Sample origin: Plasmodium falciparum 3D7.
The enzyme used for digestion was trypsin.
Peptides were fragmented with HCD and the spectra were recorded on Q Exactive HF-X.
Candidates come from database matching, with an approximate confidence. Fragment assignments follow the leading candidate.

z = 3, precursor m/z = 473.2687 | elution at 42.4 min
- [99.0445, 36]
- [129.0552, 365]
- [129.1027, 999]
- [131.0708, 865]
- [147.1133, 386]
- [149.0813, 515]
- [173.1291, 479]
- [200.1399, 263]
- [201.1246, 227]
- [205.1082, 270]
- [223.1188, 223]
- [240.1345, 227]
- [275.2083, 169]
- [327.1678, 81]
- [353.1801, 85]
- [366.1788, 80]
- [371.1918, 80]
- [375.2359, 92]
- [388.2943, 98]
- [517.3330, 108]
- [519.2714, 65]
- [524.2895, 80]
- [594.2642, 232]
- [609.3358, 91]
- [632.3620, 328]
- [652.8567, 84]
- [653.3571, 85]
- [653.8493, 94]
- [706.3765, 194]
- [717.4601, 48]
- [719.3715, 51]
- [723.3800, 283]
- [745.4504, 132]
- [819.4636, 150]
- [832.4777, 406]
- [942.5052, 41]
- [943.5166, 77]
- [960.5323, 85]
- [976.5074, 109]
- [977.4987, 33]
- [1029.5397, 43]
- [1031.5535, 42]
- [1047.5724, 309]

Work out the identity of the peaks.
129.1027: y1-H2O+
832.4777: y7+
147.1133: y1+
632.3620: y5+
1047.5724: y9+
240.1345: b3-H2O+
275.2083: y2+
745.4504: y6+
517.3330: y4+
388.2943: y3+
960.5323: y8+
653.3571: y12++ isotope
652.8567: y12++
524.2895: y9++
943.5166: y8-NH3+

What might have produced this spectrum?
LGSISQSIDEIKK 0.98

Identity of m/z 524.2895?
You are looking at y9++ at m/z 524.2895, which corresponds to the last 9 residues (SQSIDEIKK), charge 2+.